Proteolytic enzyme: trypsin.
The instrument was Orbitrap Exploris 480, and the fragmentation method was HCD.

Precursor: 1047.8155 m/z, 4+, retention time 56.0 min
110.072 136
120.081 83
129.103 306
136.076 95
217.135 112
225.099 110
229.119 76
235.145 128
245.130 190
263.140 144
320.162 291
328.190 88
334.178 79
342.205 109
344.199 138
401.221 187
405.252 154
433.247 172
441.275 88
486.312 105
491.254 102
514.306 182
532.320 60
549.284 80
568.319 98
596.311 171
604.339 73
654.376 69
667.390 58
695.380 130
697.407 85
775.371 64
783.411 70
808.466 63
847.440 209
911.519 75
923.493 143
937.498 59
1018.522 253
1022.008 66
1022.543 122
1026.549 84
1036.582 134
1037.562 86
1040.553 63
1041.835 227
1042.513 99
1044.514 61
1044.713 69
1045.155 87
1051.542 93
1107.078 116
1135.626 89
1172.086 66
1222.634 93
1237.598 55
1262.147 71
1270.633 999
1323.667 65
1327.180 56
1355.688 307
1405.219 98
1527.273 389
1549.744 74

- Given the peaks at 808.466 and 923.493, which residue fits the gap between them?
  Gap 115.027: aspartate (D), residue mass 115.027.

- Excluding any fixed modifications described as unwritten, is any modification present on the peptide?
  No reportable modification.

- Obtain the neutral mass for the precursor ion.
  Neutral mass: 4187.233 Da; formula: (m/z − 1.00728) × 4.

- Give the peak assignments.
  m/z 654.376: y6
m/z 783.411: y7 +E
m/z 911.519: y8 +K
m/z 1040.553: y9 +E
m/z 1022.008: y17++
m/z 1107.078: y19++ +GL
m/z 1270.633: y22++ +PTE
m/z 847.440: y22+++
m/z 1327.180: y23++ +L
m/z 1355.688: y24++ +G
m/z 1405.219: y25++ +V
m/z 1527.273: y27++ +PF
m/z 1018.522: y27+++
m/z 1051.542: y28+++ +V
m/z 263.140: b2 +VY
m/z 320.162: b3 +G
m/z 433.247: b4 +I
m/z 596.311: b5 +Y
m/z 695.380: b6 +V
m/z 808.466: b7 +I
m/z 923.493: b8 +D
m/z 1036.582: b9 +I
m/z 1135.626: b10 +V
m/z 1022.543: y9-H2O
m/z 568.319: y10-H2O++
m/z 1262.147: y22-NH3++
m/z 245.130: b2-H2O
m/z 235.145: a2
m/z 405.252: a4
m/z 229.119: internal ID
m/z 328.190: internal VID
m/z 334.178: internal YGI
m/z 342.205: internal IDI
m/z 344.199: internal VPF
m/z 401.221: internal PFVG
m/z 441.275: internal VIDI
m/z 491.254: internal YVID
m/z 514.306: internal PFVGL
m/z 110.072: Imm-H
m/z 120.081: Imm-F
m/z 136.076: Imm-Y

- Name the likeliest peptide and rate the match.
  1) VYGIYVIDIVPFVGLPTEGLWESMKEVLEKEGHTALR | 99%

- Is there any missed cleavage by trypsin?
  2, namely after K25 and K30.

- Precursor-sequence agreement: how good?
  Calculation gives m/z 1047.8077, hence an error of +7.4 ppm.

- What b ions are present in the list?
  b2, b3, b4, b5, b6, b7, b8, b9 and b10.

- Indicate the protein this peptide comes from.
  Universal stress protein (Usp) (MMP0585, Q6LZN9, Methanococcus maripaludis), residues 34 to 70.